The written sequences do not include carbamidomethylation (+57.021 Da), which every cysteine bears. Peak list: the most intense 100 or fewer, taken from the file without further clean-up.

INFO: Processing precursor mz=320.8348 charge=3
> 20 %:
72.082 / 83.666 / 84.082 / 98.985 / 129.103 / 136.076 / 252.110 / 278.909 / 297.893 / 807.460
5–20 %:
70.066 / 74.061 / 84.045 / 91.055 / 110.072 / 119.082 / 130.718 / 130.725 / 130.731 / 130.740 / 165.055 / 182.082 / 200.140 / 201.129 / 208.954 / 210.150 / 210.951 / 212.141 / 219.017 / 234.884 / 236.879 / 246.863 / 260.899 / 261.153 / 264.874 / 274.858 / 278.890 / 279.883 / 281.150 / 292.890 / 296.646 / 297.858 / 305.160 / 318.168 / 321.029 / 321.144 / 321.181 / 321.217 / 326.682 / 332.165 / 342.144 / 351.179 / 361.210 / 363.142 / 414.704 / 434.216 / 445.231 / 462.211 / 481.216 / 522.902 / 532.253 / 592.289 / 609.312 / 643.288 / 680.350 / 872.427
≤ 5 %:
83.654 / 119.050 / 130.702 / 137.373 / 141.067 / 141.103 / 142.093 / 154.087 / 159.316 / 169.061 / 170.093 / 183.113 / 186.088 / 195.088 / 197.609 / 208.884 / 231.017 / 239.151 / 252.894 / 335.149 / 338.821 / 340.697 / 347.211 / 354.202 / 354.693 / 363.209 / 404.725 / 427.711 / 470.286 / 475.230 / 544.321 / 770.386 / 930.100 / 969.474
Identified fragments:
mz,ion
182.082,y1+ +Y
281.150,y2+ +V
475.230,y4+ +GH
532.253,y5+ +G
445.231,y8++ +KTQ
200.140,b2+ +AK
680.350,b7+
643.288,y6-NH3+
872.427,y8-NH3+
183.113,b2-NH3+
142.093,b3-H2O++
332.165,b7-NH3++
252.110,internal GGH
351.179,internal GGHV
72.082,imm(V)
74.061,imm(T)
84.045,imm(Q-NH3)
84.082,imm(K-NH3)
110.072,imm(H)
136.076,imm(Y)
Interpretation: AKTQGGHVY - confident, 99%
Molecular formula: C42H65N13O13 | Calculated mass: 959.4825 Da | Cleavages seen: 6 of 8 | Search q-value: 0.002 | Residues whose order the peaks leave open: T3-Q4, G6-H7

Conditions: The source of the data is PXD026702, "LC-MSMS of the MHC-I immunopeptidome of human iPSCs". Organism(s): Homo sapiens. Cell pellets lysed in detergent buffer, MHC-I complexes immunoprecipitated with W6/32 beads, acid-eluted, peptides desalted on C18 stage tips; nanoLC C18 (56 or 106 min gradient) on Q Exactive HF, positive mode, top-20 DDA. Enzyme: none (no digestion step). Data acquired on Q Exactive HF.